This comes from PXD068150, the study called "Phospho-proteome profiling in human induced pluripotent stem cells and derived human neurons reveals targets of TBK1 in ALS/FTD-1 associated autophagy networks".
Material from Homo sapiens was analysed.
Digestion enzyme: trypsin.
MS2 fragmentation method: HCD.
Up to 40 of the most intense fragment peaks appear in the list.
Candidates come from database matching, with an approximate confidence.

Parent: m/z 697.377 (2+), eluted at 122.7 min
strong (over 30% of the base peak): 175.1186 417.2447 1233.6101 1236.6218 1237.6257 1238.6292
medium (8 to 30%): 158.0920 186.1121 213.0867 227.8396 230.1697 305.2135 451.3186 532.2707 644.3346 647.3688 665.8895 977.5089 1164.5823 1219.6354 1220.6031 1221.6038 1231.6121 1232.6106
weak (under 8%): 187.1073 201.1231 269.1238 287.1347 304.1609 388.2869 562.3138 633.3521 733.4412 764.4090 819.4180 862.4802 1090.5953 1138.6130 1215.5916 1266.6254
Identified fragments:
175.12  y(1)
304.16  y(2)
417.24  y(3)
532.27  y(4)
733.44  b(4)
862.48  b(5)
977.51  b(6)
1090.60  b(7)
1219.64  b(8)
158.09  y(1)-NH3
287.13  y(2)-NH3
305.21  intact tag
Sequence: (+304.21)-VTLDEDLER, probability 99%
PTMs: a TMTpro tag on the N-terminus; Formula: C53[13C]7H101N13[15N]2O22; Bonds covered: 5 of 8; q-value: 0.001; Neutral mass: 1392.739 Da; Order taken from the database: V1-D4